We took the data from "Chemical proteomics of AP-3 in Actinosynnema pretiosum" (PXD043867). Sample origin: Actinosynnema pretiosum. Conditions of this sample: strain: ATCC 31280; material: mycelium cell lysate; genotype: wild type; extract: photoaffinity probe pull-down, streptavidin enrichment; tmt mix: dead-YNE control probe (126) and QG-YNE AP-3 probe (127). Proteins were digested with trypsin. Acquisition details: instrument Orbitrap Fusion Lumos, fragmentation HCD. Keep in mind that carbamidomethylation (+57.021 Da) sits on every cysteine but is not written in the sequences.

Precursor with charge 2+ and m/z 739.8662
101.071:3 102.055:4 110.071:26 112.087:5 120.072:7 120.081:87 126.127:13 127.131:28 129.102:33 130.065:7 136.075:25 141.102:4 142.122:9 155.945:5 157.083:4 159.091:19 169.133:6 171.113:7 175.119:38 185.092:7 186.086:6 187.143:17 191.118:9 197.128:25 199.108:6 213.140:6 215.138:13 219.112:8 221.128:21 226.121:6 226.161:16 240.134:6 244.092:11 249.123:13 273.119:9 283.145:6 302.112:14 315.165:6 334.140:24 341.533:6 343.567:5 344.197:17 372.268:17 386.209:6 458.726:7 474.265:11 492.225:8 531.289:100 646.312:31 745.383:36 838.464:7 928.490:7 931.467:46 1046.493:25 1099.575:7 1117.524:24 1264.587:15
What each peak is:
175.119: y(1) +R
474.265: y(4) +ALD
531.289: y(5) +G
646.312: y(6) +D
745.383: y(7) +V
931.467: y(8) +W
1046.493: y(9) +D
1117.524: y(10) +A
1264.587: y(11) +F
215.138: b(2) +LT
273.119: y(2)-NH3
197.128: b(2)-H2O
344.197: b(3)-H2O
187.143: a(2)
191.118: FA-CO internal
219.112: FA internal
221.128: TF-CO internal
244.092: DGA internal
249.123: TF internal
302.112: DW internal
334.140: FAD internal
112.087: imm(R-NH3)
120.081: imm(F)
159.091: imm(W)
Proposed peptide: LTFADWVDGALDR
Conf.: secure, 99%
Elemental formula: C67H99N17O21
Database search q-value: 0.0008
Protein match: Glutamate--cysteine ligase EgtA (egtA, A0AA45R5W0)
Protein's organism: Actinosynnema pretiosum
Neutral mass: 1477.718 Da